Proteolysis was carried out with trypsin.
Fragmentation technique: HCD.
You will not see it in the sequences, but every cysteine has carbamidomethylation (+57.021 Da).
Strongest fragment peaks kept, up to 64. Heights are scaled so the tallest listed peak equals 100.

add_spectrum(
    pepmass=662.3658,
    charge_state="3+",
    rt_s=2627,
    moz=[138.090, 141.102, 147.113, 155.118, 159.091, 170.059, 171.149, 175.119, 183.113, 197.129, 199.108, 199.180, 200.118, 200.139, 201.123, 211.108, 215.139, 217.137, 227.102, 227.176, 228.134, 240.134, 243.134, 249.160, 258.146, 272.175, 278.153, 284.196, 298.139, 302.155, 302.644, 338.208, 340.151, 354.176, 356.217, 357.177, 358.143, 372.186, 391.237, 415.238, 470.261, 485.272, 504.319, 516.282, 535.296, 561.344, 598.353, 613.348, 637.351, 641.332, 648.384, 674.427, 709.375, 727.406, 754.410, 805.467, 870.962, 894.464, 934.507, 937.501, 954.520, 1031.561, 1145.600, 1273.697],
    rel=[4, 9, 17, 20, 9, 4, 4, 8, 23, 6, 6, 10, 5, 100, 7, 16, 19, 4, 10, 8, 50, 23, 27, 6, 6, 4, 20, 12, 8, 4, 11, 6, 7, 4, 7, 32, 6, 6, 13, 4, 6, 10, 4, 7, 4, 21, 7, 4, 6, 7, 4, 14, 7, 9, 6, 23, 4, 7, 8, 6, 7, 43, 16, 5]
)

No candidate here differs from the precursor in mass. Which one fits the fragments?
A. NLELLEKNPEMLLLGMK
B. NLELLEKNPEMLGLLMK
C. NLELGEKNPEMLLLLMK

Answer: B (NLELLEKNPEMLGLLMK). Matching the b and y ions to the spectrum gives 15 for A, 17 for B and 7 for C.

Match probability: 99%
Peak annotations: y1 147.113, int(PE-CO) 199.108, int(LL-CO) 199.180, a2 200.139, b2-NH3 211.108, int(LE-CO) 215.139, int(PE) 227.102, int(LL) 227.176, b2 228.134, int(EK-H2O) 240.134, int(LE) 243.134, int(EK) 258.146, y2 278.153, int(LGL) 284.196, int(MLG) 302.155, int(LEL-H2O) 338.208, b3-NH3 340.151, int(EKN-H2O) 354.176, int(LEL) 356.217, b3 357.177, int(PEM) 358.143, int(EKN) 372.186, y3 391.237, int(MLGL) 415.238, b4 470.261, int(LEKN) 485.272, y4 504.319, y9 2+ 516.282, y5 561.344, y11 2+ 637.351, int(PEMLGL) 641.332, y6 674.427, y7 805.467, y15-NH3 2+ 870.962, y8 934.507, b8-NH3 937.501, b8 954.520, y9 1031.561, y10 1145.600, y11 1273.697